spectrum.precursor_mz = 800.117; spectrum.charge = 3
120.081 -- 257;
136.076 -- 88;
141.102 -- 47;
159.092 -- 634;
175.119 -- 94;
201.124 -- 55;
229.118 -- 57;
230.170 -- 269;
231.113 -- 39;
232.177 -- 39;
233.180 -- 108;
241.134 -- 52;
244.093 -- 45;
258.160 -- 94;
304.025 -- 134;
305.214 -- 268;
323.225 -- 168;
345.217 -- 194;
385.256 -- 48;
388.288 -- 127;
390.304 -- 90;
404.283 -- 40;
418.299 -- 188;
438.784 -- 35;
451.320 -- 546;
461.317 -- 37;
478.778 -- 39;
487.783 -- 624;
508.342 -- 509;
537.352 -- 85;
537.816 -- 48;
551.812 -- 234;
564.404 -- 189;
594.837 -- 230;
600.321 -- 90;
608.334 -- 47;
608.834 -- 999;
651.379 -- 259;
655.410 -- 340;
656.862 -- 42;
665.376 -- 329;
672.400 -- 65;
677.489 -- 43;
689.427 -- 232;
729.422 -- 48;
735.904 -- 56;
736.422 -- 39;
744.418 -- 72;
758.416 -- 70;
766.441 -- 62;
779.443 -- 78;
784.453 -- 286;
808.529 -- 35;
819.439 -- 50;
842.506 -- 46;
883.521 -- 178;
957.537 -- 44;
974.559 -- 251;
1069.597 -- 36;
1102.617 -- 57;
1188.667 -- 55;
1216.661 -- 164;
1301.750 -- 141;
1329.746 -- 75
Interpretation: (tmtpro)-RLDGIDQNLWVEFGK(tmtpro)
Posterior probability: 99%
Competing matches: none close
Modifications: a TMTpro tag on the N-terminus and a TMTpro tag on K15; Formula: C97[13C]14H174N24[15N]4O30; Share of listed intensity explained: 71%; Neutral mass: 2397.329 Da
What each peak is: imm F (120.081), imm W (159.092), int(LD-CO) (201.124), int(LD) (229.118), int(DQ) (244.093), intact tag (305.214), b3^2 (345.217), y1 (451.320), b1 (461.317), b6-H2O^2 (478.778), b6^2 (487.783), y2 (508.342), b7^2 (551.812), b8-NH3^2 (600.321), b8^2 (608.834), y3 (655.410), b9-NH3^2 (656.862), b9^2 (665.376), b3-NH3 (672.400), b3 (689.427), b4-NH3 (729.422), b10^2 (758.416), y4-H2O (766.441), y4 (784.453), b5-NH3 (842.506), y5 (883.521), b6-NH3 (957.537), b6 (974.559), y6 (1069.597), b7 (1102.617), a8 (1188.667), b8 (1216.661), a9 (1301.750), b9 (1329.746)

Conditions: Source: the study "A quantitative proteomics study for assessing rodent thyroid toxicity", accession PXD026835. Species: Rattus norvegicus. Tissue lysed in RIPA buffer with inhibitors; SP3 digestion with trypsin; TMTpro 16-plex labelling; two fractions; nano-LC (UltiMate 3000, NanoMate ESI) on Q Exactive HF, top-15 data-dependent acquisition. Recorded for this sample: strain: Wistar (RjHan:WI), male; material: liver; fraction: 1. Proteins were digested with trypsin. Fragmentation: HCD; instrument: Q Exactive HF.